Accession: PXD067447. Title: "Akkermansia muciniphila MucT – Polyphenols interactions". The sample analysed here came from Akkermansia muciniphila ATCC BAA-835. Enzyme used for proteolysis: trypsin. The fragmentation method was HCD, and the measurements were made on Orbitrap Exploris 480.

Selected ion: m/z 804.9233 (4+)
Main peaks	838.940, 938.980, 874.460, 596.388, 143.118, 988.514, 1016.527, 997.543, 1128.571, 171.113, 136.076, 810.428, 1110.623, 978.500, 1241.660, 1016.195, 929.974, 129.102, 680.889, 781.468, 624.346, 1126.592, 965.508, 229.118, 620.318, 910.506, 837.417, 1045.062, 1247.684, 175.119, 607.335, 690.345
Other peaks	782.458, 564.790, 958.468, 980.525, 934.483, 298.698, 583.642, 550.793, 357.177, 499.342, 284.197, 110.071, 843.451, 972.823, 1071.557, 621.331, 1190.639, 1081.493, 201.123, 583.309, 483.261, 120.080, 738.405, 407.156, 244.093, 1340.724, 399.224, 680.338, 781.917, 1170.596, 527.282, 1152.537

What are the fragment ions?
y(16) 2+	838.940
y(18) 2+	938.980
y(17) 2+	874.460
y(5)	596.388
a(2)	143.118
y(19) 2+	988.514
y(27) 3+ iso1	1016.527
y(9)	997.543
b(9)	1128.571
b(2)	171.113
Y immonium	136.076
y(15) 2+	810.428
y(10)	1110.623
y(26) 3+	978.500
b(10)	1241.660
y(27) 3+	1016.195
y(18)-H2O 2+	929.974
y(12) 2+	680.889
y(7)	781.468
y(11) 2+	624.346
y(21) 2+	1126.592
b(8)	965.508
ID internal	229.118
y(8)	910.506
b(7)	837.417
y(20) 2+	1045.062
y(11)	1247.684
y(1)	175.119
b(6)	690.345
b(9) 2+	564.790
y(9)-NH3	980.525
y(5) 2+	298.698
y(17) 3+ iso1	583.642
IDQ internal	357.177
b(3)	284.197
H immonium	110.071
b(10) 2+	621.331
y(22) 2+	1190.639
LS internal	201.123
y(17) 3+	583.309
b(8) 2+	483.261
F immonium	120.080
y(13) 2+	738.405
DQY internal	407.156
DQ internal	244.093
b(11)	1340.724
b(4)	399.224
y(14) 2+	781.917
b(5)	527.282

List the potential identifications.
AVIDQYFKYLVEAGGSDLHLSEGQPPKVR 0.99

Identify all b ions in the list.
b2, b3, b4, b5, b6, b7, b8, b9, b10 and b11.

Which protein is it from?
Twitching motility protein (Amuc_0166, B2ULW6), residues 2 to 30.

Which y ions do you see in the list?
y1, y5, y7, y8, y9, y10, y11, y12, y13, y14, y15, y16, y17, y18, y19, y20, y21, y22, y26 and y27.

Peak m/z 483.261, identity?
The ion b(8) 2+ accounts for m/z 483.261: the first 8 residues (AVIDQYFK), charge 2+.